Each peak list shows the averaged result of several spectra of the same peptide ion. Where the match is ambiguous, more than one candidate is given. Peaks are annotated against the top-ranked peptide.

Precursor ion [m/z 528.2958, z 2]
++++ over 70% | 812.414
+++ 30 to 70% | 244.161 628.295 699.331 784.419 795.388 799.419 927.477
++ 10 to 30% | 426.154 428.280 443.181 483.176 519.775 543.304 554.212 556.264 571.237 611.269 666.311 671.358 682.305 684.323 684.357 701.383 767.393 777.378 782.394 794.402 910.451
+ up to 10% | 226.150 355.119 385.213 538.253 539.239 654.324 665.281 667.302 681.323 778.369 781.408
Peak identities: [(244.161, "y2 +PK"), (428.280, "y4 +AL"), (543.304, "y5 +D"), (671.358, "y6 +Q"), (799.419, "y7 +Q"), (927.477, "y8 +Q"), (385.213, "b3 +KQQ"), (628.295, "b5 +QD"), (699.331, "b6 +A"), (812.414, "b7 +L"), (226.150, "y2-H2O"), (781.408, "y7-H2O"), (782.394, "y7-NH3"), (910.451, "y8-NH3"), (611.269, "b5-NH3"), (681.323, "b6-H2O"), (682.305, "b6-NH3"), (794.402, "b7-H2O"), (795.388, "b7-NH3"), (784.419, "a7"), (519.775, "prec-NH3++"), (443.181, "QQDA internal")]
Best hit: KQQQDALPK, high, 99%
Modifications: none | Molecular formula: C45H78N14O15 | Residues the ladder does not order: P8-K9

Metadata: Derived from Zea mays. Peptides were fragmented with CID.